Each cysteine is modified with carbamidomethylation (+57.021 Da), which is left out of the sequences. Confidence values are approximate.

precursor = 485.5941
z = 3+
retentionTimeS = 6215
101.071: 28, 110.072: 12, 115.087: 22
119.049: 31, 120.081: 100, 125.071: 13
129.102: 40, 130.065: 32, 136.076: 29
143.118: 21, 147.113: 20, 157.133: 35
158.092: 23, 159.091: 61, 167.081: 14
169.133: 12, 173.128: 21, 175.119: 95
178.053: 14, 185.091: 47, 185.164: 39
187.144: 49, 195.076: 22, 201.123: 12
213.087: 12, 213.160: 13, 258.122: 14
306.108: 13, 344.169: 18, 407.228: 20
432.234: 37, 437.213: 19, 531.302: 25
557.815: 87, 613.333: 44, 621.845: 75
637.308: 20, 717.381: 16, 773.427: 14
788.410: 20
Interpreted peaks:
y1	175.12
y3	432.23
y4	531.30
y5	717.38
y9²⁺	557.82
y10²⁺	621.85
b2	213.09
y1-NH3	158.09
y2-NH3	344.17
y10-NH3²⁺	613.33
b2-H2O	195.08
a2	185.09
int. AW	258.12
Imm-Q	101.07
Imm-W	159.09
Candidate: DPQGIRAWVAWR (near certain)
Monoisotopic mass: 1453.7579 Da
Error: +1.8 ppm
Bond coverage: 6 of 11
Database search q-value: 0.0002
Organism: Homo sapiens

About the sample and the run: The material is from Homo sapiens. Recorded for this sample: material: cartilage tissue; clinical group: osteoarthritis; extract: tryptic peptide digest. The proteins underwent trypsin digestion. The peptide ions were fragmented by HCD; the mass spectrometer was Q Exactive.